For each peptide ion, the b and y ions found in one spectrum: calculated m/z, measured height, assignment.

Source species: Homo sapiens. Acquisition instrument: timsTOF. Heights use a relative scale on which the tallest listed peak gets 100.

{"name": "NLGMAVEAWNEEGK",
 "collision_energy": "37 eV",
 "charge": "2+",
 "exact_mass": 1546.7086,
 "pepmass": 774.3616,
 "m_z": [228.134,285.156,416.196,462.219,487.233,576.262,586.302,715.344,762.342,786.381,833.379,962.421,1061.490,1086.504,1132.527,1215.546,1263.567,1320.589,1433.673],
 "rel": [20,85,25,38,12,44,20,19,16,15,28,42,68,16,100,16,20,14,21],
 "assignment": ["b2+","b3+","b4+","y4+","b5+","y5+","b6+","b7+","y6+","b8+","y7+","y8+","y9+","b10+","y10+","b11+","y11+","y12+","y13+"]}

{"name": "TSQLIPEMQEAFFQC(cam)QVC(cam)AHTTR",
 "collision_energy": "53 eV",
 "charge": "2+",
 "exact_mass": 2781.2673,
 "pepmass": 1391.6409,
 "m_z": [430.230,514.273,543.314,745.341,844.409,972.468],
 "rel": [100,63,64,28,62,60],
 "assignment": ["b4+","y4+","b5+","y6+","y7+","y8+"]}

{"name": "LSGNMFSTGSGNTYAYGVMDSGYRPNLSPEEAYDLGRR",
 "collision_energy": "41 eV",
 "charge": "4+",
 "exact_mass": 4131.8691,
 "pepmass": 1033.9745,
 "m_z": [201.123,425.730,503.228,650.297,838.376,895.398,982.430,1040.514,1163.548,1205.591,1254.542,1488.642],
 "rel": [14,58,100,71,47,15,40,72,39,34,38,26],
 "assignment": ["b2+","y7++","b5+","b6+","b8+","b9+","b10+","y18++","y20++","y10+","b13+","b15+"]}

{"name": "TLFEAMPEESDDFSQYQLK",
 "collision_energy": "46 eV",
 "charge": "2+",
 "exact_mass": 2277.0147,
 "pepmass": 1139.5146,
 "m_z": [362.207,388.255,491.250,551.319,562.287,679.377,693.328,766.409,913.478,1048.466,1143.532,1230.564,1250.525,1585.702],
 "rel": [85,34,64,40,83,23,100,62,36,26,19,22,48,46],
 "assignment": ["b3+","y3+","b4+","y4+","b5+","y5+","b6+","y6+","y7+","b9+","y9+","y10+","b11+","y13+"]}

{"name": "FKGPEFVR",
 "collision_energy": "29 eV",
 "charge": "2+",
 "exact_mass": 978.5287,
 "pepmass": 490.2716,
 "m_z": [274.187,276.171,333.192,421.256,550.298,559.287,647.351,704.373,706.356,805.424,832.468],
 "rel": [12,6,10,6,19,7,26,100,5,6,9],
 "assignment": ["y2+","b2+","b3+","y3+","y4+","b5+","y5+","y6+","b6+","b7+","y7+"]}

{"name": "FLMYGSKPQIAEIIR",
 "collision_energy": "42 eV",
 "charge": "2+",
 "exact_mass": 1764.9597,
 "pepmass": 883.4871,
 "m_z": [392.200,555.264,601.367,827.412,924.465,939.562,1067.657,1211.711,1374.774],
 "rel": [65,100,57,51,21,68,41,83,75],
 "assignment": ["b3+","b4+","y5+","b7+","b8+","y8+","y9+","y11+","y12+"]}

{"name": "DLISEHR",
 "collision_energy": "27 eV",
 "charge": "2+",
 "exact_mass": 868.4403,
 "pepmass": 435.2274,
 "m_z": [229.118,312.178,342.202,429.234,441.220,528.253,558.277,641.337,695.336,754.421],
 "rel": [12,19,10,15,25,92,27,100,12,10],
 "assignment": ["b2+","y2+","b3+","b4+","y3+","y4+","b5+","y5+","b6+","y6+"]}

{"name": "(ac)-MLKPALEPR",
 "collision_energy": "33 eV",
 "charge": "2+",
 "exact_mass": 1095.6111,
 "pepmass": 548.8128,
 "m_z": [272.172,512.290,514.298,583.327,585.336,682.388,810.483,825.454,923.567],
 "rel": [14,3,7,3,23,100,8,6,3],
 "assignment": ["y2+","b4+","y4+","b5+","y5+","y6+","y7+","b7+","y8+"]}

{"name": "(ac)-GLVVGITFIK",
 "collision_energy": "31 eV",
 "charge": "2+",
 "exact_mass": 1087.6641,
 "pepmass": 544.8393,
 "m_z": [407.265,411.260,468.282,581.366,678.419,682.413,777.487,829.482,942.566],
 "rel": [79,36,67,71,100,26,60,64,45],
 "assignment": ["y3+","b4+","b5+","b6+","y6+","b7+","y7+","b8+","b9+"]}